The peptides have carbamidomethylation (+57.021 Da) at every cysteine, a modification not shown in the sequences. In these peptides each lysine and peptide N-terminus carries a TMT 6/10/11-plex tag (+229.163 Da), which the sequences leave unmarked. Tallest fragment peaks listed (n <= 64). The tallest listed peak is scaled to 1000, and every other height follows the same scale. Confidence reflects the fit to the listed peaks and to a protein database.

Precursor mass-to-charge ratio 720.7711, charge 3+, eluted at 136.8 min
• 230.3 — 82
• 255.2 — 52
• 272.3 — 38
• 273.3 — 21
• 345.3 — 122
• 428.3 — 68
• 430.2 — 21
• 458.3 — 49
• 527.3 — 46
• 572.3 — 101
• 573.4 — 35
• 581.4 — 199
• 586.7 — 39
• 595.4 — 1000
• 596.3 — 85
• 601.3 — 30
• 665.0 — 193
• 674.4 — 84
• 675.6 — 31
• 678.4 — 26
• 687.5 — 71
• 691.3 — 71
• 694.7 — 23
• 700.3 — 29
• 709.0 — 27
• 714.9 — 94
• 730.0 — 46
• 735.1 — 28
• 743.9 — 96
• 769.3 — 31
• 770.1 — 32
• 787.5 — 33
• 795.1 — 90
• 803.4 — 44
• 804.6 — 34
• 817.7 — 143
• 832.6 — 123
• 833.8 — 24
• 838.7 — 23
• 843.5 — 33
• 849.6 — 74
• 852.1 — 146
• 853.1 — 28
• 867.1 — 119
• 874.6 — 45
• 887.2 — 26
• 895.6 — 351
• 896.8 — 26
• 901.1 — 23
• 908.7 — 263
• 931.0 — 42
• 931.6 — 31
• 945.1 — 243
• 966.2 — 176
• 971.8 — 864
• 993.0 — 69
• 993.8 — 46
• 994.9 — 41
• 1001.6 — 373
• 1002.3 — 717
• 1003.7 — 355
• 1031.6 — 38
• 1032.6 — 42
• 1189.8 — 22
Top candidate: DINFLKPSLFVGVPR
Probability correct: 0.65
Could also be: DLNFLKPSLFVGVPR (prob. 0.35)
Ion assignments under the best match:
| m/z | ion |
|---|---|
| 272.3 | y2 |
| 428.3 | y4 |
| 527.3 | y5 |
| 674.4 | y6 |
| 787.5 | y7 |
| 874.6 | y8 |
| 971.8 | y9 |
| 665.0 | y10²⁺ |
| 795.1 | y12²⁺ |
| 852.1 | y13²⁺ |
| 908.7 | y14²⁺ |
| 345.3 | b1 |
| 458.3 | b2 |
| 572.3 | b3 |
| 832.6 | b5 |
| 1189.8 | b6 |
| 595.4 | b6²⁺ |
| 687.5 | b8²⁺ |
| 743.9 | b9²⁺ |
| 817.7 | b10²⁺ |
| 867.1 | b11²⁺ |
| 895.6 | b12²⁺ |
| 945.1 | b13²⁺ |
| 993.8 | b14²⁺ |
| 430.2 | a2 |
| 714.9 | precursor-H2O³⁺ |
| 573.4 | b3 13C |
| 833.8 | b5 13C |

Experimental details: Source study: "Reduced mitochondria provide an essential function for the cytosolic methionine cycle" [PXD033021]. The sample comes from Paratrimastix pyriformis. Conditions of this sample: material: cells; tmt channels: differential centrifugation subcellular fractions (LOPIT). enzyme=trypsin. Mass spectrometer Orbitrap Fusion, fragmentation CID. Low-resolution MS/MS; allow 0.5 m/z on fragment masses.